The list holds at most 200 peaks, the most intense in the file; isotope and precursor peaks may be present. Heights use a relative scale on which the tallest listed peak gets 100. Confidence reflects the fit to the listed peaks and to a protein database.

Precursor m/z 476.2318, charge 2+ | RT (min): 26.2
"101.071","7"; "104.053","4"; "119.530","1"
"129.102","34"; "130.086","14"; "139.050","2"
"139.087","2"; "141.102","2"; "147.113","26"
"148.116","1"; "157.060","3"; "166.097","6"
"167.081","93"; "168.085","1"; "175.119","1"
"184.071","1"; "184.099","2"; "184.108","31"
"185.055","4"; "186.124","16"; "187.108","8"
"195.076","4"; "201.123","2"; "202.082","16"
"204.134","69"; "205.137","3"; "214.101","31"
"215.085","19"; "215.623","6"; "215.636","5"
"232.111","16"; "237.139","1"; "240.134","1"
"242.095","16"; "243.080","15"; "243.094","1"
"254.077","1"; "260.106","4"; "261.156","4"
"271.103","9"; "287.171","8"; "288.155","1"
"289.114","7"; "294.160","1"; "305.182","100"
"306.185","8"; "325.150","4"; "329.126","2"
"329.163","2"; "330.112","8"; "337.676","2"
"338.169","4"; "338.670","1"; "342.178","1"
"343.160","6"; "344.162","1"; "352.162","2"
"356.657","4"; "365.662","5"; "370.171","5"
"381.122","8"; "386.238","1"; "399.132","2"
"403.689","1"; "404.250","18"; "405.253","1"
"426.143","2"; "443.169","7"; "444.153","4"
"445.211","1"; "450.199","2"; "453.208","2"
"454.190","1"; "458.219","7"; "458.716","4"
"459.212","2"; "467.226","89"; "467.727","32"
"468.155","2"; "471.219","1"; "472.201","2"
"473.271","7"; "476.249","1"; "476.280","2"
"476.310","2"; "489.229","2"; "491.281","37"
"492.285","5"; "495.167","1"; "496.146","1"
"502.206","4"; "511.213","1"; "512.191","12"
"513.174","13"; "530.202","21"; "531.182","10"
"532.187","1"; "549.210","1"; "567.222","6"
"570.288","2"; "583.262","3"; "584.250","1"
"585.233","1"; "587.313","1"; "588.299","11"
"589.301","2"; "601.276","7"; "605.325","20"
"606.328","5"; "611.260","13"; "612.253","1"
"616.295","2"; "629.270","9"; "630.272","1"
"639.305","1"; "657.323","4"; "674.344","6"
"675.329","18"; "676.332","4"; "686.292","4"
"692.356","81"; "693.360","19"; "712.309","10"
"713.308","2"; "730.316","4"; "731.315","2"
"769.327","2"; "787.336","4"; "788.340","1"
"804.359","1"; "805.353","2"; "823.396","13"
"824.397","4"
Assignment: QMSNSVTGK (confident, 99%)
Modified residues: none | Mass error: -0.1 ppm | Intensity explained: 69% | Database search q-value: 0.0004 | Precursor neutral mass: 950.449 Da
Peak annotations:
y1 147.11
y2 204.13
y3 305.18
y4 404.25
y5 491.28
y6 605.33
y7 692.36
y8 823.40
b2 260.11
b8 805.35
y1-H2O 129.10
y1-NH3 130.09
y2-H2O 186.12
y2-NH3 187.11
y3-H2O 287.17
y3-NH3 288.16
y4-H2O 386.24
y5-H2O 473.27
y5-H2O²⁺ 237.14
y6-H2O 587.31
y6-NH3 588.30
y6-H2O²⁺ 294.16
y7-H2O 674.34
y7-NH3 675.33
y7-H2O²⁺ 337.68
y7-NH3²⁺ 338.17
y8-NH3²⁺ 403.69
b2-H2O 242.10
b2-NH3 243.08
b3-H2O 329.13
b3-NH3 330.11
b4-H2O 443.17
b4-NH3 444.15
b5-H2O 530.20
b5-NH3 531.18
b6-H2O 629.27
b7-H2O 730.32
b8-H2O 787.34
a1 101.07
a2 232.11
prec-H2O²⁺ 467.23
internal SN-H2O 184.07
internal VT 201.12
internal SN 202.08
internal SNS-H2O 271.10
internal SNS 289.11
imm. M 104.05
y1 iso1 148.12
y2 iso1 205.14
y3 iso1 306.19
y7-NH3²⁺ iso1 338.67
y4 iso1 405.25
prec-H2O²⁺ iso1 467.73
y5 iso1 492.29
b5-NH3 iso1 532.19
y6-NH3 iso1 589.30
y6 iso1 606.33
b6-H2O iso1 630.27
y7-NH3 iso1 676.33
y7 iso1 693.36
b7-H2O iso1 731.32
b8-H2O iso1 788.34
y8 iso1 824.40

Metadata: Protease used: trypsin.